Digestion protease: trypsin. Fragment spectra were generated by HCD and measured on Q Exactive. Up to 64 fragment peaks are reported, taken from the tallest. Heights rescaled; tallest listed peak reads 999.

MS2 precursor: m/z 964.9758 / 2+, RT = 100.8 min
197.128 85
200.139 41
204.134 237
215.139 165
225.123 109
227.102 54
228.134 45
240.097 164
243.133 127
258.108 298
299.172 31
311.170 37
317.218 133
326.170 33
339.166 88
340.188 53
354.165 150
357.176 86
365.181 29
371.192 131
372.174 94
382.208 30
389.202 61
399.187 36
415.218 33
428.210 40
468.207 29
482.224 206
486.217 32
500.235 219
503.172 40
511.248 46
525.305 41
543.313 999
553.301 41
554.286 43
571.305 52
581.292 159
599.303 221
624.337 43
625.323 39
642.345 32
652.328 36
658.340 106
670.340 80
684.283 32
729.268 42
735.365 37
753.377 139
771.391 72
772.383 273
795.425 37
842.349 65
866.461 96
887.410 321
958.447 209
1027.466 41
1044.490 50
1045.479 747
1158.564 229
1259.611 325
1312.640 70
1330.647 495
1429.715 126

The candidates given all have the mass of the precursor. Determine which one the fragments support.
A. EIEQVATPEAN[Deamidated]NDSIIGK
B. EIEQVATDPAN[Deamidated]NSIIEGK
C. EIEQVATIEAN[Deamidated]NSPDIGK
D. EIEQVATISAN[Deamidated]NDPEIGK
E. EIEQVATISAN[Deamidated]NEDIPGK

D, EIEQVATISAN[Deamidated]NDPEIGK. Counting the matched b and y ions gives 12 for A, 11 for B, 13 for C, 18 for D and 16 for E.

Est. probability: 95%
Fragment matches:
mz,ion
543.313,y5
1045.479,y10
1330.647,y13
1259.611,y12
887.410,y8
258.108,int(EQ)
772.383,y7
204.134,y2
1158.564,y11
599.303,b5
500.235,b4
958.447,y9
482.224,b4-H2O
215.139,a2
240.097,int(EQ-H2O)
581.292,b5-H2O
354.165,b3-H2O
753.377,b7-H2O
317.218,y3
371.192,int(IEQ)
243.133,b2
1429.715,y14
225.123,b2-H2O
658.340,y6
866.461,b8-H2O
372.174,b3
339.166,int(EQV-H2O)
357.176,int(EQV)
670.340,b6
771.391,b7
1312.640,y13-H2O
227.102,int(PE)
340.188,int(PEI)
571.305,a5
228.134,int(QV)
525.305,y5-H2O
200.139,int(QV-CO)
1027.466,y10-H2O
428.210,int(EQVA)
652.328,b6-H2O
642.345,a6
299.172,int(QVA)